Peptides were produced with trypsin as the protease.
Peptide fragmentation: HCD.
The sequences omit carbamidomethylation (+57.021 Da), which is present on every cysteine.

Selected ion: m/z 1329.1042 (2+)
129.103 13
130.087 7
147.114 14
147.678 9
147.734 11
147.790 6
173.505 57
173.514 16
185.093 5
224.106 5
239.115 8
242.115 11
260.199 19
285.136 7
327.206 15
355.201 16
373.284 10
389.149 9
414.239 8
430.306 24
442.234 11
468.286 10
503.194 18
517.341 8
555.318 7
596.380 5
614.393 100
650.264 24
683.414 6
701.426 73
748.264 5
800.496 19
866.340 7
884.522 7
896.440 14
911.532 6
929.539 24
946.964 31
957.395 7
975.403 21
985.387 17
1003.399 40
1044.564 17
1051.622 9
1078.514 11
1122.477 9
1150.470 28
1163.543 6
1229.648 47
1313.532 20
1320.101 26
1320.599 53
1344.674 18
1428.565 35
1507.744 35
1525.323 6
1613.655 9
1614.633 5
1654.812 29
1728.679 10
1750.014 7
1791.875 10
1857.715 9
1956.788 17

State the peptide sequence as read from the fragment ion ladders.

Precursor neutral mass is 2656.194 Da (m/z 1329.1042, charge state 2+).

The y series is read from the C-terminus and starts from water plus a proton (19.018):
y1 147.114: +128.096 = K
y2 260.199: +113.085 = L/I
y3 373.284: +113.085 = L/I
y4 430.306: +57.022 = G
y5 517.341: +87.035 = S
y6 614.393: +97.052 = P
y7 701.426: +87.033 = S
y8 800.496: +99.070 = V
y9 929.539: +129.043 = E
y10 1044.564: +115.025 = D
y12 1229.648: +185.084 = possibly A + N, or G + Q
y13 1344.674: +115.026 = D
y14 1507.744: +163.070 = Y
y15 1654.812: +147.068 = F
y16 1791.875: +137.063 = H
Whole peptide (MH+) minus the last y ion: 865.33 = a gap, left open

b ladder as read from the N-terminus, with a proton (1.007) as the base:
b(n) 389.149: +388.142 = a gap, left open
b(n) 503.194: +114.045 = N
b(n) 650.264: +147.070 = F
b(n) 866.340: +216.076 = possibly D + T, or E + S
b(n) 1003.399: +137.059 = H
b(n) 1150.470: +147.071 = F
b(n) 1313.532: +163.062 = Y
b(n) 1428.565: +115.033 = D
b(n) 1613.655: +185.090 = possibly A + N, or G + Q
b(n) 1728.679: +115.024 = D
b(n) 1857.715: +129.036 = E
b(n) 1956.788: +99.073 = V

Sequence with mass gaps: [388.142]NF[216.076]HFYD[185.090]DEVSPSGLLK. Any L could be I.

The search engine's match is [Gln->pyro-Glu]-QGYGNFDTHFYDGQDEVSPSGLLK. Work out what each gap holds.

[Gln->pyro-Glu]-QGYG weighs 388.138, for the gap of 388.142.
DT weighs 216.075, for the gap of 216.076.
GQ weighs 185.080, for the gap of 185.090.
The peptide's calculated mass is 2656.172 Da.

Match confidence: 0.99
Peak assignments: 147.11 [y1], 260.20 [y2], 373.28 [y3], 430.31 [y4], 517.34 [y5], 614.39 [y6], 701.43 [y7], 800.50 [y8], 929.54 [y9], 1044.56 [y10], 1229.65 [y12], 1344.67 [y13], 1507.74 [y14], 1654.81 [y15], 1791.88 [y16], 896.44 [y16^2+], 946.96 [y17^2+], 1163.54 [y21^2+], 389.15 [b4], 503.19 [b5], 650.26 [b6], 866.34 [b8], 1003.40 [b9], 1150.47 [b10], 1313.53 [b11], 1428.57 [b12], 1613.66 [b14], 1728.68 [b15], 1857.72 [b16], 1956.79 [b17], 129.10 [y1-H2O], 130.09 [y1-NH3], 596.38 [y6-H2O], 683.41 [y7-H2O], 911.53 [y9-H2O], 748.26 [b7-NH3], 985.39 [b9-H2O], 975.40 [a9], 1122.48 [a10], 1320.10 [precursor-H2O^2+], 1320.60 [precursor-NH3^2+], 185.09 [internal-SP], 224.11 [internal-PSG-H2O], 239.12 [internal-TH], 242.12 [internal-PSG], 285.14 [internal-HF], 355.20 [internal-PSGL], 468.29 [internal-PSGLL]